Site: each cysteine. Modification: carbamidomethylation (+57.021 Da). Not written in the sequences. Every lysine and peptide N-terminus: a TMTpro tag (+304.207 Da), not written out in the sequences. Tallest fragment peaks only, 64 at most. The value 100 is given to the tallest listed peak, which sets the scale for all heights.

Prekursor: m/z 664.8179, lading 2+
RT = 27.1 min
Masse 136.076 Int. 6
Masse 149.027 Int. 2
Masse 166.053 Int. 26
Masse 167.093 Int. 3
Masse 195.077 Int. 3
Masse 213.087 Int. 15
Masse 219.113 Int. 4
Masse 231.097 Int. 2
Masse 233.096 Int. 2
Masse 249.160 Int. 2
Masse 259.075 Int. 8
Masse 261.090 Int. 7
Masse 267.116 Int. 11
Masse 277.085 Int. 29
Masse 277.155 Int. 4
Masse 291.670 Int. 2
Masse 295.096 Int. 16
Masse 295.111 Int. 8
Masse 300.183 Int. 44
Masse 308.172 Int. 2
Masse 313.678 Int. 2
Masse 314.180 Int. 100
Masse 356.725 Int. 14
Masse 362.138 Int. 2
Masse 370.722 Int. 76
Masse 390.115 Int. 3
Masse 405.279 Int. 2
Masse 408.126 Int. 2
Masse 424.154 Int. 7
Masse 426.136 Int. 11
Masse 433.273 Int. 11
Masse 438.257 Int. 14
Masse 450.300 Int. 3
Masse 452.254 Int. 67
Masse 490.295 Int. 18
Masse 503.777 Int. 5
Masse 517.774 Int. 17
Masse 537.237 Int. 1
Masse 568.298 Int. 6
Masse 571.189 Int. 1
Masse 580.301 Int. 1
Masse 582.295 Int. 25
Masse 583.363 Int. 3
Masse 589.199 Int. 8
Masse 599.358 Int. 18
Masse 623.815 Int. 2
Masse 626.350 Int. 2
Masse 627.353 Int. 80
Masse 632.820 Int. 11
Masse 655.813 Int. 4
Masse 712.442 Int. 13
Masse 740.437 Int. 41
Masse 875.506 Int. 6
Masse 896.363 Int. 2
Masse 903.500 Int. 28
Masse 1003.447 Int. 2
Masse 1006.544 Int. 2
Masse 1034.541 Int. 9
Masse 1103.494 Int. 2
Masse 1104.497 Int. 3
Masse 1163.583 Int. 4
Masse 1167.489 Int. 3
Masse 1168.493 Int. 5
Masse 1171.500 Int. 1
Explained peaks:
- y_1, 166.053
- y_2, 295.096
- y_3, 426.136
- y_4, 589.199
- y_7, 896.363
- b_1, 433.273
- b_2, 490.295
- b_3, 627.353
- b_4, 740.437
- b_4(2+), 370.722
- b_5, 903.500
- b_5(2+), 452.254
- b_6, 1034.541
- b_6(2+), 517.774
- b_7, 1163.583
- b_7(2+), 582.295
- y_2-CH4SO, 231.097
- y_2-H2O, 277.085
- y_3-CH4SO, 362.138
- y_3-H2O, 408.126
- y_4-H2O, 571.189
- a_1, 405.279
- a_3, 599.358
- a_4, 712.442
- a_5, 875.506
- a_6, 1006.544
- p-CH4SO(2+), 632.820
- p-H2O(2+), 655.813
- internal-ME-CO, 233.096
- internal-IY-CO, 249.160
- internal-ME, 261.090
- internal-YM-CO, 267.116
- internal-IY, 277.155
- internal-YM, 295.111
- internal-GHI, 308.172
- internal-YME, 424.154
- internal-IYME, 537.237
- imm(Y), 136.076
Putative peptide: QGHIYMEM(ox)
Confidence: 99%
Other possibilities: -
Modifications: oxidation on M8
Mass error: -1.0 ppm
Intensity explained: 70%
Backbone bonds with an ion: 7 of 7
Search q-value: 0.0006
Protein: AP-2 complex subunit beta (Ap2b1, Q9DBG3)
Measured neutral mass: 1327.621 Da
Order taken from the database: none

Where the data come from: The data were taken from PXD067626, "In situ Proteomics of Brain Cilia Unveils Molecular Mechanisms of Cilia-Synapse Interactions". This one is from Mus musculus. Experimental condition: extract: streptavidin-enriched biotinylated proteins; fraction: fraction 3. Peptides were generated by digestion with trypsin. Fragmentation | HCD.